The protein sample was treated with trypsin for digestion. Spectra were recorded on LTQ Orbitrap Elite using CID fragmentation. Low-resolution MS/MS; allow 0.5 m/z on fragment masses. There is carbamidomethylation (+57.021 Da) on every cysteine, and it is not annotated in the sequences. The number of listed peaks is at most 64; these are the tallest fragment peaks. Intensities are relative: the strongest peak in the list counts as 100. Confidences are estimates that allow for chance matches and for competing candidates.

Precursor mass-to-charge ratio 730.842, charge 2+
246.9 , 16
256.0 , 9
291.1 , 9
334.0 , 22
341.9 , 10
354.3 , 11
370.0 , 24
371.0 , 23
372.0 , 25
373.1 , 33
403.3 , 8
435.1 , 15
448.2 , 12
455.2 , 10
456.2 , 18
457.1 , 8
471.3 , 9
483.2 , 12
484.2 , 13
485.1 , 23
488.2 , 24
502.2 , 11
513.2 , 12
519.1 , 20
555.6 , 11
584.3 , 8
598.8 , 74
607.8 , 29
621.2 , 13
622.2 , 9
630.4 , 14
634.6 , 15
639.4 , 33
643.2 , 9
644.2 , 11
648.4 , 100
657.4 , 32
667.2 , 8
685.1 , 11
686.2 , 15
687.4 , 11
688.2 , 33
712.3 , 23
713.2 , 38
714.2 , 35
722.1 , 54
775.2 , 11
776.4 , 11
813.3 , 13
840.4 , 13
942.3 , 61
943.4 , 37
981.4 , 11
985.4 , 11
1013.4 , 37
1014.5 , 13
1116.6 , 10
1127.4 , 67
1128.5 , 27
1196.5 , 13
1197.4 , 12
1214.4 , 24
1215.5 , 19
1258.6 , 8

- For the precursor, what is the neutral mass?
  The m/z less the proton mass (1.00728), all multiplied by 2, is 1459.669 Da.

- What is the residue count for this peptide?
  Its length is 14 residues.

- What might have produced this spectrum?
  TTAAMTHVEANSVE
Reliability: 99%
Alternative assignments: -

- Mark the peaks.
  1127.4 b11
942.3 b9
722.1 p-H2O++
943.4 b9 13C
1013.4 b10
657.4 b13++
1128.5 b11 13C
1214.4 b12
334.0 y3
519.1 y5
1215.5 b12 13C
246.9 y2
686.2 a7
1196.5 b12-H2O
813.3 b8
1014.5 b10 13C
448.2 y4 or a5
985.4 y9
256.0 b3-H2O
1258.6 y12

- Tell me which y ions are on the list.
  y2, y3, y5, y9 and y12.